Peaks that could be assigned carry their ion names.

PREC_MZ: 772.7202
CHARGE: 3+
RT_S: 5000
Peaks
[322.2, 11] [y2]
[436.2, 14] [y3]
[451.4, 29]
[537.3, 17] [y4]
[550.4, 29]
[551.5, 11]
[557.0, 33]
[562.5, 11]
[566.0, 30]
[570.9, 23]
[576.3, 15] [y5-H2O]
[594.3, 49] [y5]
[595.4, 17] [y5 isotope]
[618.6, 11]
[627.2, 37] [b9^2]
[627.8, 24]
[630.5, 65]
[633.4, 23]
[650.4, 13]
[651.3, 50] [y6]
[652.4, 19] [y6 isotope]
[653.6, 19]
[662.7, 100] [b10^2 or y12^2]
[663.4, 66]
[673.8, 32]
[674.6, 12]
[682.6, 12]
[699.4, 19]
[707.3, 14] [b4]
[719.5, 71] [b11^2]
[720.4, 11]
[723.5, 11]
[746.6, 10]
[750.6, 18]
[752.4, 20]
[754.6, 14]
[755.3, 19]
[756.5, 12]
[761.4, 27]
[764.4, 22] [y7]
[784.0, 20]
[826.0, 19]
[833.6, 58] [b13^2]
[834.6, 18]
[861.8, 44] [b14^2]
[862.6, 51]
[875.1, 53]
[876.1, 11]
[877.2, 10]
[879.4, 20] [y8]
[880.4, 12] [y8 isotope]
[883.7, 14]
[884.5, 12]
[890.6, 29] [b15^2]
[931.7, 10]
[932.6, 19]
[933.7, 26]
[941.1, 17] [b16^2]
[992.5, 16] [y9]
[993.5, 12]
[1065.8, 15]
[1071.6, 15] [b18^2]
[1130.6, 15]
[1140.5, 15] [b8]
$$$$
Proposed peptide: (+304.21)-DGTENGDFLALDLGGTNFR
Est. probability: 0.99
Other possibilities: none close
Mods: a TMTpro tag on the N-terminus
Formula: C94[13C]7H155N25[15N]2O35
Error: +1.4 ppm
Share of listed intensity explained: 42%
Bonds covered: 12 of 18
Protein: Hexokinase-1 (HK1, P19367)
Cleavage: one end was not made by the enzyme

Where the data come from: The analysed material came from Homo sapiens. Recorded for this sample: material: retina (macular punch inferior to fovea); mixed in multiplex: post-mortem interval 12 h and 18 h, 7 donors; fraction: high pH fraction 22% acetonitrile. Cleavage enzyme: trypsin. Instrument: Orbitrap Eclipse (fragmentation by CID). MS2 resolution: low (0.5 m/z tolerance).